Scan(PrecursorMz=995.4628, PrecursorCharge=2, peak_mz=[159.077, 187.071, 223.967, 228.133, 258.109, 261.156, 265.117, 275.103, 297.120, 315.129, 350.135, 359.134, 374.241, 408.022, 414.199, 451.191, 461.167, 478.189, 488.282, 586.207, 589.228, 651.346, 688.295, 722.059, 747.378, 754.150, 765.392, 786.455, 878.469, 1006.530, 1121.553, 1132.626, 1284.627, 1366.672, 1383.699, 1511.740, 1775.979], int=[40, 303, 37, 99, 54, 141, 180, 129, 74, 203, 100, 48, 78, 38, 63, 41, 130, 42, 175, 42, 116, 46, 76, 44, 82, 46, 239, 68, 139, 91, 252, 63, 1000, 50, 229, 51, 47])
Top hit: EYGEQVYDQLNYNLNK 0.99
Formula: C88H128N22O31 | Error: -0.3 ppm | Matched intensity: 89% | Backbone bonds with an ion: 12 of 15 | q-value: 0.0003 | Order not fixed by the main ion series: E1-G3, N15-K16
Fragment matches:
159.077	internal GE-CO
187.071	internal GE
228.133	internal QV
258.109	internal EQ
261.156	y2
265.117	a2
275.103	b2-H2O
297.120	internal GEQ-H2O
315.129	internal GEQ
350.135	b3
374.241	y3
414.199	internal GEQV
461.167	b4-H2O
488.282	y4
589.228	b5-H2O
651.346	y5
688.295	b6-H2O
747.378	y12-H2O++
765.392	y6
878.469	y7
1006.530	y8
1121.553	y9
1284.627	y10
1366.672	y11-NH3
1383.699	y11
1511.740	y12

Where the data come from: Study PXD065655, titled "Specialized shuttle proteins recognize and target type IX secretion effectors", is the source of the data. Organism(s): Flavobacterium johnsoniae. The sample: strain: CJ1827 (streptomycin-resistant derivative of ATCC 17061); material: cell lysate; medium: Casitone Yeast Extract (CYE); extract: anti-GFP co-immunoprecipitation after DSSO cross-linking. Proteins were digested with trypsin. Measured on Q Exactive Plus. Peaks come from MaxQuant's processed lists, in which most multiply charged fragments are given as 1+.